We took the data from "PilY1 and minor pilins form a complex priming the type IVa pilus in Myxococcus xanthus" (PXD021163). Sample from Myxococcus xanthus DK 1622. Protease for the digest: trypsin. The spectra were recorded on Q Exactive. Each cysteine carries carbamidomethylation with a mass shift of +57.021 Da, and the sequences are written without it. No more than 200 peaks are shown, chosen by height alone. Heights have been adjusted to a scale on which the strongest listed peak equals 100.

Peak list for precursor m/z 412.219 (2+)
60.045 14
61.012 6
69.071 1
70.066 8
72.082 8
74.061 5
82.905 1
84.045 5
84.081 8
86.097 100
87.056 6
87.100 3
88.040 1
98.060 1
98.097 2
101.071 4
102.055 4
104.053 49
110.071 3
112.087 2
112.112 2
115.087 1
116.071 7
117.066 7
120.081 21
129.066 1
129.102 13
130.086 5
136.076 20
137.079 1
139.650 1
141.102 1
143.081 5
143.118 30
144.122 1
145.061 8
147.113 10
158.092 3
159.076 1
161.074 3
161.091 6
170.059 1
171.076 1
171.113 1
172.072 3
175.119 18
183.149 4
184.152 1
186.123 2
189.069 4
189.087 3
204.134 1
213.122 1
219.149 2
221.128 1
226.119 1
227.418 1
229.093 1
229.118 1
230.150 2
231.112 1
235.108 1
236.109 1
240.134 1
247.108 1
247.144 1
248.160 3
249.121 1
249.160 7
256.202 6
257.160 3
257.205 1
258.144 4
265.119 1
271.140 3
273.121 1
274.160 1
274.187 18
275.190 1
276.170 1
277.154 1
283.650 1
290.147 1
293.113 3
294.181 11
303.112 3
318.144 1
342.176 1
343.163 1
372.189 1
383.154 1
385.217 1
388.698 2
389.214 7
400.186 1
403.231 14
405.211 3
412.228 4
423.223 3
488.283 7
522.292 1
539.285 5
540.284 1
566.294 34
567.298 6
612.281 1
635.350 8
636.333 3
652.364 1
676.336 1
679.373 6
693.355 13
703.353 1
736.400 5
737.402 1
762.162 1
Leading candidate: SGLYEVR - near certain, 99%
PTMs: none
Calculated monoisotopic mass: 822.4236 Da
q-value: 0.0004
Source protein: Tetratricopeptide repeat protein (MXAN_6891, Q1CX67)
Location: 279-285
Species: Myxococcus xanthus
Precursor neutral mass: 822.423 Da
Order taken from the database: none
What each peak is:
86.097 → L/I immonium
566.294 → y4+
143.118 → internal GL-CO
136.076 → Y immonium
175.119 → y1+
274.187 → y2+
60.045 → a1+
403.231 → y3+
72.082 → V immonium
145.061 → b2+
249.160 → internal LY-CO
117.066 → a2+
679.373 → y5+
567.298 → y4+ 13C
84.045 → E-H2O immonium
736.400 → y6+
258.144 → b3+
102.055 → E immonium
293.113 → internal YE
87.100 → L/I immonium 13C
158.092 → y1-NH3+
257.160 → y2-NH3+
112.087 → R-NH3 immonium
230.150 → a3+
171.113 → internal GL
283.650 → y4++
275.190 → y2+ 13C
137.079 → Y immonium 13C
385.217 → y3-H2O+
229.118 → internal EV
240.134 → b3-H2O+
737.402 → y6+ 13C
277.154 → internal LY
265.119 → internal YE-CO
144.122 → internal GL-CO 13C
Likely co-fragmented peptide: MGNVEFK (2+), giving y1+ 147.113, b2+ 189.069, y2+ 294.181, b3+ 303.112, y3+ 423.223, y4+ 522.292, y5+ 636.333, y6+ 693.355